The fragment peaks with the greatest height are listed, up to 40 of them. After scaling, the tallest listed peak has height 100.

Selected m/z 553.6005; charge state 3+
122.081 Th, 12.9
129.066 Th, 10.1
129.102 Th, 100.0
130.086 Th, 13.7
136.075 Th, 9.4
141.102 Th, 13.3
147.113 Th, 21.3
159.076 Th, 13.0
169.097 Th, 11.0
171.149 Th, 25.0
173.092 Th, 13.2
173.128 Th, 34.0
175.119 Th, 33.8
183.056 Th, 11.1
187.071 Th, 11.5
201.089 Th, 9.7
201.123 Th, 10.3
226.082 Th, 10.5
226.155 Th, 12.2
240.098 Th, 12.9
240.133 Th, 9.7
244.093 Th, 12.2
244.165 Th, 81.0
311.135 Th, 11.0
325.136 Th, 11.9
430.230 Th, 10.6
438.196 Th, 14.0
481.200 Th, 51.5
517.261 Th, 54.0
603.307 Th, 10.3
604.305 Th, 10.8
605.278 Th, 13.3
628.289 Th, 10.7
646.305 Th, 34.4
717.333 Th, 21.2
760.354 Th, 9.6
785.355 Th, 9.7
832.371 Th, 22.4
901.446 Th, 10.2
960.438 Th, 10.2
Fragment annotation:
129.102,y1-H2O
130.086,y1-NH3
147.113,y1
226.155,y2-H2O
244.165,y2
430.230,y4
517.261,y5
628.289,y6-H2O
646.305,y6
717.333,y7
832.371,y8
960.438,y9
Best match: IKEQAEQDAESGEPK
Match confidence: very high, 99%
Modifications: none; Elemental formula: C68H111N19O29; Calculated monoisotopic mass: 1657.7795 Da; Precursor mass error: +0.1 ppm; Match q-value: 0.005; Observed mass: 1657.780 Da

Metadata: Sample conditions: method: Q Exactive HF. The sample was digested using trypsin. Fragmentation by HCD.